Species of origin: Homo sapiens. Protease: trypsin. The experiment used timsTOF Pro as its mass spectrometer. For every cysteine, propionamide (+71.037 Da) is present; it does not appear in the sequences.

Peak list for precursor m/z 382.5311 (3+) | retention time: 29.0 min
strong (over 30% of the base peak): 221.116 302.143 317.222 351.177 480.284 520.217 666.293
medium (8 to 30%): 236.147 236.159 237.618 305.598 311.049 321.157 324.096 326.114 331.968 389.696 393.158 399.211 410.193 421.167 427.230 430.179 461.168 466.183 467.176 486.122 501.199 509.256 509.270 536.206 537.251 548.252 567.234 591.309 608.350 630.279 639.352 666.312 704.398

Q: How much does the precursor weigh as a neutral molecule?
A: A neutral mass of 1144.571 Da follows from (m/z − 1.00728) × 3.

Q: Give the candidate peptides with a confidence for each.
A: VHNWEYLGK - highly likely

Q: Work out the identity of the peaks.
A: 317.22 [y3], 480.28 [y4], 351.18 [b3], 537.25 [b4], 666.29 [b5], 591.31 [y5-H2O], 389.70 [y6-NH3²⁺], 567.23 [int HNWE]

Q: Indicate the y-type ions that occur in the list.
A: y3 and y4.

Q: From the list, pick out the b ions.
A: b3, b4 and b5.

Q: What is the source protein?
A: V-type proton ATPase subunit H (ATP6V1H, Q9UI12), residues 461 to 469.